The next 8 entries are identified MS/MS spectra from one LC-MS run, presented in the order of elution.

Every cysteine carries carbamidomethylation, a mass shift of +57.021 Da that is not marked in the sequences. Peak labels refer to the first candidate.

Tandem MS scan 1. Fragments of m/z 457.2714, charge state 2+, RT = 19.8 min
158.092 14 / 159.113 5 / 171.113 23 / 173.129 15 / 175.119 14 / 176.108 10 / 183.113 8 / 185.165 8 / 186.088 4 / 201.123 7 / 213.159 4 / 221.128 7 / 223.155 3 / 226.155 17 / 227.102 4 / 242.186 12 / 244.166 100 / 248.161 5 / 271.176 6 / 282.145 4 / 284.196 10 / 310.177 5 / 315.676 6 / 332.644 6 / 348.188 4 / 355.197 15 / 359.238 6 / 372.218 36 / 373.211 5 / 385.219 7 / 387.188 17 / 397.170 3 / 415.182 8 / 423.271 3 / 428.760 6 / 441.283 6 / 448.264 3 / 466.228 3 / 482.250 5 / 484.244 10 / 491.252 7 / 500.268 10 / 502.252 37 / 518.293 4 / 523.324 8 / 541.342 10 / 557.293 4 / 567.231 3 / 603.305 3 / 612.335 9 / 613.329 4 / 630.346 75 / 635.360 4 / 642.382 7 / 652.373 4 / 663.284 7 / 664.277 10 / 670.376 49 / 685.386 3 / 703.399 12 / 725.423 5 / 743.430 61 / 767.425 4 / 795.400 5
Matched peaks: y2 244.166 | y3 373.211 | y4 502.252 | y5 630.346 | y5++ 315.676 | y6 743.430 | y6++ 372.218 | y7++ 428.760 | b2 171.113 | b3 284.196 | b6 670.376 | b7 767.425 | y2-H2O 226.155 | y3-H2O 355.197 | y4-H2O 484.244 | y5-H2O 612.335 | y6-H2O 725.423 | b5-H2O 523.324 | b6-H2O 652.373 | a6 642.382 | parent-H2O++ 448.264 | int(EP) 227.102 | int(IK) 242.186 | int(KEE) 387.188 | int(IKEE) 500.268
Leading candidate: GLIKEEPK
Reliability: near certain
Chemical formula: C41H72N10O13
Theoretical neutral mass: 912.5280 Da
Organism: Aquifex aeolicus
Residues whose order the peaks leave open: none

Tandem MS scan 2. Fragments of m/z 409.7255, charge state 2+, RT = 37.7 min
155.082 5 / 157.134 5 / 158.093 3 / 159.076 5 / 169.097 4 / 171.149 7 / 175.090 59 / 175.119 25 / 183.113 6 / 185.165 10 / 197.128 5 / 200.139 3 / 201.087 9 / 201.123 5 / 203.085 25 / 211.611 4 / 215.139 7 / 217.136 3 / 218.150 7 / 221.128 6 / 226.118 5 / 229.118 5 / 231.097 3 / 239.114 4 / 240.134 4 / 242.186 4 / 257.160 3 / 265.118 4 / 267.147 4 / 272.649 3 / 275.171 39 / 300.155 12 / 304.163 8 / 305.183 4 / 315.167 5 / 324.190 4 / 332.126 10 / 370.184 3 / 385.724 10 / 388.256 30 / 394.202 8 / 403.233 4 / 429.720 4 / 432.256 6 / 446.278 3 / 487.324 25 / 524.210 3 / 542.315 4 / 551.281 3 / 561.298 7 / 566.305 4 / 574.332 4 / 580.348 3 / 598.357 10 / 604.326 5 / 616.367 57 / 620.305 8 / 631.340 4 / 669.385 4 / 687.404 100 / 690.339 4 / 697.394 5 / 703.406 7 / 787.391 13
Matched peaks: y2 218.150 | y3 275.171 | y4 388.256 | y5 487.324 | y6 616.367 | y7 687.404 | b2 203.085 | b3 332.126 | y2-H2O 200.139 | y2-NH3 201.123 | y3-H2O 257.160 | y6-H2O 598.357 | a2 175.090 | int(AE) 201.087 | int(EV) 229.118 | int(AEV) 300.155
Leading candidate: MAEVLGAK
Reliability: near certain
Chemical formula: C35H63N9O11S
Theoretical neutral mass: 817.4368 Da
Organism: Aquifex aeolicus
Residues whose order the peaks leave open: A7-K8

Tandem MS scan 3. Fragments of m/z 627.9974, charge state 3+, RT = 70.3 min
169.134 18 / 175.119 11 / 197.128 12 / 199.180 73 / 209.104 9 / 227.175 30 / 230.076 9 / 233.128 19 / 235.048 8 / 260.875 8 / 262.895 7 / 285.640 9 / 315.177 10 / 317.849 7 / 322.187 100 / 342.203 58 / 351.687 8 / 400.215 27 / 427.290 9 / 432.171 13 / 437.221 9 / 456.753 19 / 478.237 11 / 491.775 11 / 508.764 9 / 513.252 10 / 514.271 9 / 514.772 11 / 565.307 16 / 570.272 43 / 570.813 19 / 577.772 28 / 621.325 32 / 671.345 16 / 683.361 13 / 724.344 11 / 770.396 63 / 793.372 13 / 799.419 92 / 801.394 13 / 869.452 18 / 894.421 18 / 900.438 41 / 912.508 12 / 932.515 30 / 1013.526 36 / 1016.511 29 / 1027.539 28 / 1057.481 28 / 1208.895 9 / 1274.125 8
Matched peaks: y1 175.119 | y4 513.252 | y5 570.272 | y5++ 285.640 | y6 683.361 | y7 770.396 | y8 869.452 | y9++ 491.775 | b8 900.438 | b9 1013.526
Leading candidate: EAVREDTVLVSIGHSNR
Reliability: very likely
Chemical formula: C78H132N26O28
Theoretical neutral mass: 1880.9704 Da
Organism: Aquifex aeolicus
Residues whose order the peaks leave open: E1-V8, H14-N16
Another precursor seems to contribute: VPYTGDPETFK/2 at m/z 627.31, with b2 197.128 | y5 621.325 | y7 793.372 | y8 894.421 | y9 1057.481

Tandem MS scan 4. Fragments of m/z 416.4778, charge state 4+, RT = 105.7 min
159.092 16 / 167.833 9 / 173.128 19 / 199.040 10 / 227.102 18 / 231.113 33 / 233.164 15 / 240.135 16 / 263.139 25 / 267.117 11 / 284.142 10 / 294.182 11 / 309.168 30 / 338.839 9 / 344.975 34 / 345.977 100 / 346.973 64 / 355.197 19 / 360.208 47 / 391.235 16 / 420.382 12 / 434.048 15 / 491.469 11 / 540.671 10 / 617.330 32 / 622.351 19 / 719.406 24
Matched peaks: y2 263.139 | y3 391.235 | y5 617.330 | y5++ 309.168 | a2 233.164 | int(PEK) 355.197 | W immonium 159.092
Leading candidate: FLKDWEKVPEKPF
Reliability: very likely
Chemical formula: C82H119N17O20
Theoretical neutral mass: 1661.8817 Da
Organism: Aquifex aeolicus
Residues whose order the peaks leave open: F1-V8, P9-E10, P12-F13

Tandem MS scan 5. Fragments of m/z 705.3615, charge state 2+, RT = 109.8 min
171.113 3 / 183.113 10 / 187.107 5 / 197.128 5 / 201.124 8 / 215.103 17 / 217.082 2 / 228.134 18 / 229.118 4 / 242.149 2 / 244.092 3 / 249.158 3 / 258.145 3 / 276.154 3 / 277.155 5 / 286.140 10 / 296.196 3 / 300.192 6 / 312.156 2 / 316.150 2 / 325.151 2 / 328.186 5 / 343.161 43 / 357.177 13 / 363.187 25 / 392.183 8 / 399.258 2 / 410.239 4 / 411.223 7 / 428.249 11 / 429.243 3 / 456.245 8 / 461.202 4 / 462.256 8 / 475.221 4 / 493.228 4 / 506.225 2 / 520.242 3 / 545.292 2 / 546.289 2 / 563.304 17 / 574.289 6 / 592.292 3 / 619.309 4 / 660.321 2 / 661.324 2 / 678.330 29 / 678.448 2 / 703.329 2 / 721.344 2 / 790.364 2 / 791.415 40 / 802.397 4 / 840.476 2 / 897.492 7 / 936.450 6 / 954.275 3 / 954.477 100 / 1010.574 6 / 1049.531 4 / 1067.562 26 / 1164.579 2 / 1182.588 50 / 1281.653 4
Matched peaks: y2 276.154 | y3 363.187 | y4 462.256 | y5 563.304 | y6 678.330 | y7 791.415 | y8 954.477 | y9 1067.562 | y10 1182.588 | y11 1281.653 | b3 228.134 | b4 343.161 | b5 456.245 | b6 619.309 | y2-H2O 258.145 | y5-H2O 545.292 | y6-H2O 660.321 | y10-H2O 1164.579 | b4-H2O 325.151 | a5 428.249 | int(AV) 171.113 | int(TV-H2O) 183.113 | int(TV) 201.124 | int(VD) 215.103 | int(DT) 217.082 | int(DI) 229.118 | int(IY-CO) 249.158 | int(IY) 277.155 | int(AVD) 286.140 | int(DTV) 316.150 | int(VDI) 328.186 | int(DIY) 392.183 | int(YLDT) 493.228
Leading candidate: GAVDIYLDTVSEK
Reliability: near certain
Chemical formula: C62H100N14O23
Theoretical neutral mass: 1408.7086 Da
Organism: Aquifex aeolicus
Residues whose order the peaks leave open: G1-A2, E12-K13
Another precursor seems to contribute: SVLVIGGGPAGLAAAR/2 at m/z 704.92, with b2 187.107 | b3 300.192 | b4 399.258 | y11 897.492 | y12 1010.574

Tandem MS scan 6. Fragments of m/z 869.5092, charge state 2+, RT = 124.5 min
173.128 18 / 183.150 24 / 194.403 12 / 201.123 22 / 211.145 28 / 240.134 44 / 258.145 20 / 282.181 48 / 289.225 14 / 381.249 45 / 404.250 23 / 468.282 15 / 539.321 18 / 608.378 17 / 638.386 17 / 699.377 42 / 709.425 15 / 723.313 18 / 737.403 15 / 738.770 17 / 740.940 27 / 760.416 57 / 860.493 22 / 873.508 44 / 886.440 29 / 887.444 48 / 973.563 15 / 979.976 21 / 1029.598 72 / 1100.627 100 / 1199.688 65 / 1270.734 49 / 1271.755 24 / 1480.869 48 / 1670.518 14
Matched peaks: y4 404.250 | y8 760.416 | y9 873.508 | y11 1029.598 | y12 1100.627 | y13 1199.688 | y14 1270.734 | y16 1480.869 | y16++ 740.940 | b2 258.145 | b4 468.282 | b5 539.321 | b6 638.386 | b7 709.425 | b2-H2O 240.134 | parent-H2O++ 860.493 | int(PL-CO) 183.150 | int(PL) 211.145 | int(PLA) 282.181 | int(PLAV) 381.249
Leading candidate: EKPLAVAGVIGGLESGIK
Reliability: very likely
Chemical formula: C78H136N20O24
Theoretical neutral mass: 1737.0036 Da
Organism: Aquifex aeolicus
Residues whose order the peaks leave open: E1-K2, P3-L4, G8-V9, G11-E14, S15-K18

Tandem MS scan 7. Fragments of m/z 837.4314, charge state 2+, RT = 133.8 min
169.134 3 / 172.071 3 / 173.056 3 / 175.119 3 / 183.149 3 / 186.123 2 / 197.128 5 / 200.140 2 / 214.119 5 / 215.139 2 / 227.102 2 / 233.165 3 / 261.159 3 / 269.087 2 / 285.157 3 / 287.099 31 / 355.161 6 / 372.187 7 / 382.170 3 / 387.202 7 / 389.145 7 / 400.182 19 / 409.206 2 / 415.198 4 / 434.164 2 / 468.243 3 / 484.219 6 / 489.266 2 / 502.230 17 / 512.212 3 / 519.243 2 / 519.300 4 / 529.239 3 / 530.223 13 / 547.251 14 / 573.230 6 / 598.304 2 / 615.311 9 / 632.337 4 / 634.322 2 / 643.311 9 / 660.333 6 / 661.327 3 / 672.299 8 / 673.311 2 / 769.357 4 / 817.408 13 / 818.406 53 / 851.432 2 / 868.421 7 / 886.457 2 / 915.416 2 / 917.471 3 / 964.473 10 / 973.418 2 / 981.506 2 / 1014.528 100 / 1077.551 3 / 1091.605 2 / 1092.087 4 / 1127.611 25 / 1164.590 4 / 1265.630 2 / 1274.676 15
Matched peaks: y4 519.300 | y5 634.322 | y7 818.406 | y8 917.471 | y9 1014.528 | y10 1127.611 | y11 1274.676 | b2 173.056 | b3 287.099 | b4 400.182 | b5 547.251 | b6 660.333 | b3-H2O 269.087 | b4-H2O 382.170 | b5-H2O 529.239 | b5-NH3 530.223 | b6-NH3 643.311 | a4 372.187 | a6 632.337 | int(PV-CO) 169.134 | int(GN) 172.071 | int(PV) 197.128 | int(LF-CO) 233.165 | int(LF) 261.159 | int(GNL) 285.157 | int(PSDCL) 573.230 | int(PSDCLV) 672.299
Leading candidate: DGNLFLPVPSDCLVK
Reliability: near certain
Chemical formula: C75H120N18O23S
Theoretical neutral mass: 1672.8494 Da
Organism: Aquifex aeolicus
Residues whose order the peaks leave open: D1-G2, P9-S10, C12-K15

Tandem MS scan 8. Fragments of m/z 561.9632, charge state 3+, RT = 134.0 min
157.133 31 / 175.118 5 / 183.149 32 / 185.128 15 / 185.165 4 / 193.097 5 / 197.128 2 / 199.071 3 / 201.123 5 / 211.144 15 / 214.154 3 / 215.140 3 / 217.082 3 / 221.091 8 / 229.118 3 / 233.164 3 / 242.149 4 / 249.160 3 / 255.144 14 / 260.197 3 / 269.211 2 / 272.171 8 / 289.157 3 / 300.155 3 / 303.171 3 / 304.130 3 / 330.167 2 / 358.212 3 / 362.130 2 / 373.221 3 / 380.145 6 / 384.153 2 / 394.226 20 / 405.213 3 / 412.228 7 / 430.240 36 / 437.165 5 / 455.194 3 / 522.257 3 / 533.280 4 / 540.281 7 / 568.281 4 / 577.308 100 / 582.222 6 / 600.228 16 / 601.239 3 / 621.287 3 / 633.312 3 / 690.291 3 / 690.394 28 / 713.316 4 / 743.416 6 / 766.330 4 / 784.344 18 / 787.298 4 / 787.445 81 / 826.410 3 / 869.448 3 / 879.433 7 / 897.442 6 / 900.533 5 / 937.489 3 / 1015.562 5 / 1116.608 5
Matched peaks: y1 175.118 | y2 272.171 | y3 373.221 | y4 430.240 | y5 577.308 | y5++ 289.157 | y6 690.394 | y7 787.445 | y7++ 394.226 | y8 900.533 | y9 1015.562 | y10 1116.608 | b2 185.128 | b4 405.213 | b5 568.281 | b7 784.344 | b8 897.442 | y2-NH3 255.144 | y4-H2O 412.228 | b7-H2O 766.330 | b8-H2O 879.433 | a2 157.133 | a5 540.281 | int(IP-CO) 183.149 | int(YG-CO) 193.097 | int(TD-H2O) 199.071 | int(DI-CO) 201.123 | int(IP) 211.144 | int(TD) 217.082 | int(YG) 221.091 | int(DI) 229.118 | int(TDI) 330.167 | int(PIF) 358.212 | int(YTD) 380.145 | int(YGY) 384.153 | int(GYTD) 437.165
Leading candidate: ALYGYTDIPIFGTPR
Reliability: near certain
Chemical formula: C80H118N18O22
Theoretical neutral mass: 1682.8668 Da
Organism: Aquifex aeolicus
Residues whose order the peaks leave open: A1-L2, Y3-G4

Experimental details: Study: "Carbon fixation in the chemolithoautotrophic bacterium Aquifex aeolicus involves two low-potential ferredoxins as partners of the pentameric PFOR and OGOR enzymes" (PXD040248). The sample was prepared from Aquifex aeolicus. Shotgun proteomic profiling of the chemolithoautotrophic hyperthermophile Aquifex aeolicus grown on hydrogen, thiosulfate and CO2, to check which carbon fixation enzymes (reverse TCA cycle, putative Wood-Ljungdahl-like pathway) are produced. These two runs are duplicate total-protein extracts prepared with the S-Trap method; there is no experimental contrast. The sample: strain: VF5; material: cells; medium: SME mineral medium with H2/CO2 and thiosulfate; time: late exponential phase; extract: soluble fraction. Protease for the digest: trypsin. The instrument was Q Exactive, and the fragmentation method was HCD.